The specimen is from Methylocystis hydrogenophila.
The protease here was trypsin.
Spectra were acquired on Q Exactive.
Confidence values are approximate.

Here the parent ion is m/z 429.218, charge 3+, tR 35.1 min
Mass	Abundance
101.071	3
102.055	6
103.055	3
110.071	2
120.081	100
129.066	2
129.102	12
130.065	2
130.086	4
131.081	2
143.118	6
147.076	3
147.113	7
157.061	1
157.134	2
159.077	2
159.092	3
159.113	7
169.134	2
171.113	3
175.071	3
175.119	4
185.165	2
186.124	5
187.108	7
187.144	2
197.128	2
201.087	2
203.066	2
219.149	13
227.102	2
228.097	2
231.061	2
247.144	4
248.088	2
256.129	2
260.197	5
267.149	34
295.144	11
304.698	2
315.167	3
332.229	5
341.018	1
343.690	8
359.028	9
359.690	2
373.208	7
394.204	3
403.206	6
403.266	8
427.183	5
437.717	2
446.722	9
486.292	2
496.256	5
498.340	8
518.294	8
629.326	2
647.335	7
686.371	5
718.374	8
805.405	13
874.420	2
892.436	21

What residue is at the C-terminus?
Lysine, written K.

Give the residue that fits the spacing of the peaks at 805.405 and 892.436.
Gap of 87.031 observed, consistent with residue mass 87.032 for serine (S).

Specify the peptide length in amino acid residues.
It contains 12 residues.

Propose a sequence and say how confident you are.
FFVSSAEDAGKK, 99%

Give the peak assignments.
- y1, 147.113
- y3, 332.229
- y4, 403.266
- y5, 518.294
- y6, 647.335
- y7, 718.374
- y7++, 359.690
- y8, 805.405
- y8++, 403.206
- y9, 892.436
- y9++, 446.722
- y10++, 496.256
- b2, 295.144
- y1-H2O, 129.102
- y1-NH3, 130.086
- y6-H2O, 629.326
- y6-H2O++, 315.167
- y8-H2O++, 394.204
- y9-H2O, 874.420
- y9-H2O++, 437.717
- a2, 267.149
- internal AG-CO, 101.071
- internal AG, 129.066
- internal SA-CO, 131.081
- internal SS-CO, 147.076
- internal SS-H2O, 157.061
- internal SA, 159.077
- internal VS-CO, 159.113
- internal SS, 175.071
- internal GK, 186.124
- internal VS, 187.108
- internal AE, 201.087
- internal FV-CO, 219.149
- internal FV, 247.144
- Imm-E, 102.055
- Imm-F, 120.081

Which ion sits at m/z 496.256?
The peak at m/z 496.256 belongs to y10++, i.e. the last 10 residues (VSSAEDAGKK), charge 2+.

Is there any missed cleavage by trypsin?
1 missed: after K11.

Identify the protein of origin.
histidine kinase (F7D13_02515, A0ABX6EDP9, Methylocystis rosea), residues 433 to 444; the same sequence is also encoded elsewhere (other genes: 1).

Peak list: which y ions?
y1, y3, y4, y5, y6, y7, y8, y9 and y10.